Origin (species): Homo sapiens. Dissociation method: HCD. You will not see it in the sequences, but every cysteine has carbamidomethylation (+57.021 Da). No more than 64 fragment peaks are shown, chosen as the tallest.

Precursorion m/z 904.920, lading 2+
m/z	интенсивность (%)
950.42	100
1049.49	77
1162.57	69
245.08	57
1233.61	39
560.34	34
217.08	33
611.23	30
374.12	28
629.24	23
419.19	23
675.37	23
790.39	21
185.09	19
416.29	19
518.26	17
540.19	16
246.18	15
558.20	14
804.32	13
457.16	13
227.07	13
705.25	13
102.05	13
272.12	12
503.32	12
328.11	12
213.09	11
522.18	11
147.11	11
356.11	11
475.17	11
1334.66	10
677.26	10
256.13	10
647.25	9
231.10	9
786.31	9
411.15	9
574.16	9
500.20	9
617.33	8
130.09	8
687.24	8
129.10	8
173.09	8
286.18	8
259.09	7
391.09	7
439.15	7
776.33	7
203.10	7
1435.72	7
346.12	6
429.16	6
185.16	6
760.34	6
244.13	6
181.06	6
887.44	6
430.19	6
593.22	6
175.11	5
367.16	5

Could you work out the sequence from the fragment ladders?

At charge 2+, a precursor m/z of 904.920 gives a neutral mass of 1807.825 Da.

From the C-terminus, the y series, with water plus one proton (19.018) as its origin:
y1 147.11: +128.09 = K
y2 246.18: +99.07 = V
y4 416.29: +170.11 = possibly A + V, or G + L/I (order not shown)
y5 503.32: +87.03 = S
y6 560.34: +57.02 = G
y7 675.37: +115.03 = a gap consistent with D
y8 790.39: +115.02 = D
y9 950.42: +160.03 = C(+57.02)
y10 1049.49: +99.07 = V
y11 1162.57: +113.08 = L/I
y12 1233.61: +71.04 = A
y13 1334.66: +101.05 = T
y14 1435.72: +101.06 = T
Last y -> MH+ (whole peptide): 373.11 = an unassigned stretch

b series, reading in from the N-terminus, initial value a proton (1.007):
b2 245.08: +244.07 = possibly D + E, or M(+15.99) + P (order not shown)
b3 374.12: +129.04 = E
b4 475.17: +101.05 = T
b6 647.25: +172.08 = possibly A + T (order not shown)

These singly charged ions give only part of the sequence: [244.07 Da]ETTALVCD[115.03 Da]GS[170.11 Da]VK. Leu and Ile weigh the same, so both are written L.

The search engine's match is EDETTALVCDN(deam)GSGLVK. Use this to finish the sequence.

Gap 244.07 -> ED (244.070)
Gap 115.03 -> N(deam) (115.027)
Gap 170.11 -> GL (170.106)
Calculated mass 1807.815 Da; observed 1807.825 Da.

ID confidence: very strong
Identified fragments:
- 102.05: a1
- 129.10: y1-H2O
- 130.09: y1-NH3
- 147.11: y1
- 173.09: internal TA
- 175.11: internal TT-CO
- 185.09: internal TT-H2O
- 203.10: internal TT
- 213.09: internal ET-H2O
- 217.08: a2
- 227.07: b2-H2O
- 231.10: internal ET
- 245.08: b2
- 246.18: y2
- 286.18: internal TAL
- 346.12: a3
- 356.11: b3-H2O
- 374.12: b3
- 391.09: internal CDN(deam)
- 416.29: y4
- 457.16: b4-H2O
- 475.17: b4
- 503.32: y5
- 558.20: b5-H2O
- 560.34: y6
- 629.24: b6-H2O
- 647.25: b6
- 675.37: y7
- 790.39: y8
- 950.42: y9
- 1049.49: y10
- 1162.57: y11
- 1233.61: y12
- 1334.66: y13
- 1435.72: y14